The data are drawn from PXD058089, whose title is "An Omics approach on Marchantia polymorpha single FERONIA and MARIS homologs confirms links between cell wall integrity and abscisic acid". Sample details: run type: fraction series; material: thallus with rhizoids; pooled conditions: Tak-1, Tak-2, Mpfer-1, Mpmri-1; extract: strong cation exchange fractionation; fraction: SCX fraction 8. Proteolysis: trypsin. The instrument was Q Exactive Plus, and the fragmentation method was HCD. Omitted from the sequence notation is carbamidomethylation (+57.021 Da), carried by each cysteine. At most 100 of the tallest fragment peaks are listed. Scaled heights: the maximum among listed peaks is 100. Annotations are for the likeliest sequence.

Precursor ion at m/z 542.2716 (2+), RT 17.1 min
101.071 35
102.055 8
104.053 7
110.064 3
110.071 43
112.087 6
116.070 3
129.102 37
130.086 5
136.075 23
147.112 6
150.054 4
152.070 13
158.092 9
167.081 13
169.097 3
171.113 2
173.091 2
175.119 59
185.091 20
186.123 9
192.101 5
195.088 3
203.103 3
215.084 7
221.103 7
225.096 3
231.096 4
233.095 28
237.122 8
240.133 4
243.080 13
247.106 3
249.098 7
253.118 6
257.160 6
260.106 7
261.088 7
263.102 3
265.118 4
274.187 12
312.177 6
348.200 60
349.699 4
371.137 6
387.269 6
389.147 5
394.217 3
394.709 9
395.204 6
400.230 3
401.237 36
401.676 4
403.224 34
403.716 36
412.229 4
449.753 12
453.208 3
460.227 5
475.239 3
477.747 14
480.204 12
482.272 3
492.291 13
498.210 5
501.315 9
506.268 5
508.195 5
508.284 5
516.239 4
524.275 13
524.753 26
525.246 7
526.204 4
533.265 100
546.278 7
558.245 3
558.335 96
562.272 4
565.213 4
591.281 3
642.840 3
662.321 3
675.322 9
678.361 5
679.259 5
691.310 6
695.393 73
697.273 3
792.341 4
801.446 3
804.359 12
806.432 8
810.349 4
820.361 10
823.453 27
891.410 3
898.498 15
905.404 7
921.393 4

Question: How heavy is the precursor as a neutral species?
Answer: Using (m/z − 1.00728) × 2, the mass is 1082.529 Da.

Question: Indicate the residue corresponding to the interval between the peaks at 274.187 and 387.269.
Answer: The match is leucine or isoleucine (L/I): gap 113.082, residue mass 113.084.

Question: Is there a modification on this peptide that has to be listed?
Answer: No, there is none to report.

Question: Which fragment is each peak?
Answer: y1 +R (175.119), y2 +V (274.187), y3 +I (387.269), y4 +N (501.315), y5 +G (558.335), y6 +H (695.393), y6^2+ (348.200), y7 +Q (823.453), y7^2+ (412.229), y8^2+ +M (477.747), b2 +EM (261.088), b3 +Q (389.147), b4 +H (526.204), b6 +GN (697.273), b7 +I (810.349), y1-NH3 (158.092), y2-NH3 (257.160), y6-NH3 (678.361), y7-NH3 (806.432), y7-NH3^2+ (403.716), b2-H2O (243.080), b3-H2O (371.137), b4-H2O (508.195), b5-H2O (565.213), b6-H2O (679.259), b7-H2O (792.341), b8-H2O (891.410), a1 (102.055), a2 (233.095), a4 (498.210), precursor-H2O^2+ (533.265), internal HG (195.088), internal MQ (260.106), Q immonium (101.071), M immonium (104.053), H immonium (110.071), R-NH3 immonium (112.087)

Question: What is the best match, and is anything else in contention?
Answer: EMQHGNIVR
Probability: 0.99